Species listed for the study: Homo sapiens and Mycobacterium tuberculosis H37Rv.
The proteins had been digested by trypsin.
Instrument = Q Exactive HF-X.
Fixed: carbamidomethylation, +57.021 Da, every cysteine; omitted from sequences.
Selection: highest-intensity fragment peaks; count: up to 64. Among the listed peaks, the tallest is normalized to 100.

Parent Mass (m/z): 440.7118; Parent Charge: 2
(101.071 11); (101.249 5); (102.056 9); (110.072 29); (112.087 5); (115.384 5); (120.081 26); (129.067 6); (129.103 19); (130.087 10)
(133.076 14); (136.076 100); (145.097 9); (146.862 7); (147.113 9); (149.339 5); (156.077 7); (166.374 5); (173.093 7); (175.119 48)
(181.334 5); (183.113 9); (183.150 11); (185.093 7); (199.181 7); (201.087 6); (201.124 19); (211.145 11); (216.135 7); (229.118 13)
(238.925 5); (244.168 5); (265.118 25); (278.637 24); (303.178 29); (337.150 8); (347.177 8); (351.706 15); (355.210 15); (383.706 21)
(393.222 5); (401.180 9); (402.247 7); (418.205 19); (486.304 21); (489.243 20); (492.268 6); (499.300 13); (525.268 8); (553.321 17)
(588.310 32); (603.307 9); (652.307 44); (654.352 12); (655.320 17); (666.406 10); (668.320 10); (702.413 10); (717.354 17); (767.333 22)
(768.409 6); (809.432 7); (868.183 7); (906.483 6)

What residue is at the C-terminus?
Arginine, symbol R.

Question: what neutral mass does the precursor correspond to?
879.409 Da = 2 × (m/z − 1.00728).

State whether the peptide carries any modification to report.
No reportable modification.

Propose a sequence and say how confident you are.
LDYAQDR
Probability: 0.98
Close rivals: none close

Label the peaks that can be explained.
  175.119 y1
  418.205 y3
  489.243 y4
  652.307 y5
  767.333 y6
  229.118 b2
  401.180 y3-NH3
  201.124 a2
  101.071 immonium Q
  112.087 immonium R-NH3
  136.076 immonium Y

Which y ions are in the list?
y1, y3, y4, y5 and y6.

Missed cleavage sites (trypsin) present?
Zero.

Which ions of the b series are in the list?
b2.